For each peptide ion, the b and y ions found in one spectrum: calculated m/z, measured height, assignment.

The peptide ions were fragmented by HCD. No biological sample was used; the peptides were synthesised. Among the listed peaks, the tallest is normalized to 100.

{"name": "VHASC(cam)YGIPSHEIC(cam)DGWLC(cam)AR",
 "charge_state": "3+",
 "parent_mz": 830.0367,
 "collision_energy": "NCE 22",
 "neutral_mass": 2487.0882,
 "peak_list": [[1126.488, 100, "y19^2"], [800.853, 58, "y13^2"], [237.135, 43, "b2"], [1090.969, 27, "y18^2"], [888.403, 19, "b8"], [669.798, 19, "b12^2"], [726.340, 14, "b13^2"], [863.869, 12, "b15^2"], [1047.453, 9, "y17^2"], [885.906, 7, "y15^2"], [967.438, 7, "y16^2"], [762.372, 6, "y6"], [308.172, 6, "b3"], [1150.513, 6, "y9"], [1037.429, 5, "y8"], [605.277, 4, "b11^2"], [395.204, 4, "b4"], [246.156, 3, "y2"]]}

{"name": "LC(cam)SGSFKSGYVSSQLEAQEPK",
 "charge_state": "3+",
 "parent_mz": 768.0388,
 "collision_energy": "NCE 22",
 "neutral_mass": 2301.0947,
 "peak_list": [[1014.997, 100, "y19^2"], [701.346, 44, "y6"], [814.430, 42, "y7"], [744.843, 38, "b14^2"], [274.122, 33, "b2"], [801.385, 30, "b15^2"], [1116.553, 27, "y10"], [1029.975, 24, "b19^2"], [572.304, 19, "y5"], [1186.556, 17, "b11"], [1029.521, 17, "y9"], [244.166, 17, "y2"], [965.454, 16, "b18^2"], [942.489, 13, "y8"], [971.481, 13, "y18^2"], [373.208, 13, "y3"], [1087.488, 12, "b10"], [865.906, 12, "b16^2"], [637.298, 12, "b12^2"], [1095.013, 11, "y20^2"], [515.264, 11, "y9^2"], [558.780, 11, "y10^2"], [593.782, 10, "b11^2"], [689.846, 4, "y12^2"], [1273.588, 4, "b12"], [501.267, 4, "y4"], [680.814, 3, "b13^2"], [780.371, 3, "b7"], [901.425, 3, "b17^2"], [1360.620, 3, "b13"], [942.971, 3, "y17^2"], [361.154, 3, "b3"], [608.314, 3, "y11^2"], [471.748, 2, "y8^2"]]}

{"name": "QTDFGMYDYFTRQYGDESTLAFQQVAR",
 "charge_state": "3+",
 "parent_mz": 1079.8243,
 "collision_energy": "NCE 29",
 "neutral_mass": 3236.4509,
 "peak_list": [[819.447, 100, "y7"], [1279.601, 84, "y21^2"], [748.410, 78, "y6"], [1140.556, 68, "y19^2"], [1373.632, 60, "y23^2"], [932.531, 58, "y8"], [1249.654, 54, "y11"], [1198.069, 52, "y20^2"], [230.114, 48, "b2"], [1421.702, 47, "y13"], [1059.024, 40, "y18^2"], [345.140, 37, "b3"], [601.342, 36, "y5"], [175.119, 36, "y1"], [1120.611, 33, "y10"], [985.490, 33, "y17^2"], [1504.680, 31, "y25^2"], [1033.579, 29, "y9"], [473.283, 25, "y4"], [934.966, 20, "y16^2"], [1345.121, 19, "y22^2"], [246.156, 17, "y2"], [1447.166, 17, "y24^2"], [345.224, 15, "y3"], [1496.658, 12, "b25^2"], [549.230, 12, "b5"], [1364.680, 10, "y12"], [492.209, 10, "b4"], [680.271, 7, "b6"]]}

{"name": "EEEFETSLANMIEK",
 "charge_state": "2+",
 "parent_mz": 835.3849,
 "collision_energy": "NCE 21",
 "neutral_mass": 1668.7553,
 "peak_list": [[1006.524, 100, "y9"], [905.476, 69, "y8"], [705.360, 64, "y6"], [1135.566, 44, "y10"], [634.323, 38, "y5"], [818.444, 38, "y7"], [1282.635, 34, "y11"], [706.342, 29, "y12^2"], [388.135, 28, "b3"], [664.246, 27, "b5"], [276.155, 22, "y2"], [389.239, 19, "y3"], [765.294, 15, "b6"], [535.203, 14, "b4"], [520.280, 12, "y4"], [259.092, 8, "b2"], [147.113, 8, "y1"], [1411.677, 7, "y12"], [641.821, 6, "y11^2"], [1036.447, 5, "b9"]]}